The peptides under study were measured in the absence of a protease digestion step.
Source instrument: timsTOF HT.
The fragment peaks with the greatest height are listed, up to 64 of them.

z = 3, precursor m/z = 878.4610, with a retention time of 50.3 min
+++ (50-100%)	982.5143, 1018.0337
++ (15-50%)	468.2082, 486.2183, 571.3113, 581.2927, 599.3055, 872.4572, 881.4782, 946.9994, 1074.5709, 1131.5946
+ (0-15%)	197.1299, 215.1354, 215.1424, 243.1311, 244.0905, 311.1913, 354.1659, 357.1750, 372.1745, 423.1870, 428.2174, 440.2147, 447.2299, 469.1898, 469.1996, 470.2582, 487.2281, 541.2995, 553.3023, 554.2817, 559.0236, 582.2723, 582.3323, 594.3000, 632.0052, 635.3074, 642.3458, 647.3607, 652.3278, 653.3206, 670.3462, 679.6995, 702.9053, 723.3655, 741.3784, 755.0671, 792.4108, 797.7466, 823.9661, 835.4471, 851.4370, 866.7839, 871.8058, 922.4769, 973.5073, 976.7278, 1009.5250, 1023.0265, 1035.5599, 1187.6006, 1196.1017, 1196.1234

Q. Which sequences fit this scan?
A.
1. ELENLAAMDLELQKIAEKFSQRG, 99%

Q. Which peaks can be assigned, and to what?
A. {"447.2299": "y4", "594.3000": "y5 +F", "851.4370": "y7 +EK", "922.4769": "y8 +A", "1035.5599": "y9 +I", "582.3323": "y10^2 +K", "702.9053": "y12^2 +LQ", "823.9661": "y14^2 +LE", "881.4782": "y15^2 +D", "946.9994": "y16^2 +M", "982.5143": "y17^2 +A", "1018.0337": "y18^2 +A", "1074.5709": "y19^2 +L", "1131.5946": "y20^2 +N", "1196.1234": "y21^2 +E", "797.7466": "y21^3", "835.4471": "y22^3 +L", "243.1311": "b2 +EL", "372.1745": "b3 +E", "486.2183": "b4 +N", "599.3055": "b5 +L", "670.3462": "b6 +A", "741.3784": "b7 +A", "973.5073": "y17-H2O^2", "1009.5250": "y18-NH3^2", "1187.6006": "y21-NH3^2", "354.1659": "b3-H2O", "468.2082": "b4-H2O", "469.1898": "b4-NH3", "581.2927": "b5-H2O", "582.2723": "b5-NH3", "652.3278": "b6-H2O", "653.3206": "b6-NH3", "723.3655": "b7-H2O", "215.1424": "a2", "571.3113": "a5", "642.3458": "a6", "872.4572": "parent-H2O^3", "357.1750": "LEN internal", "428.2174": "ENLA internal", "470.2582": "LENL internal"}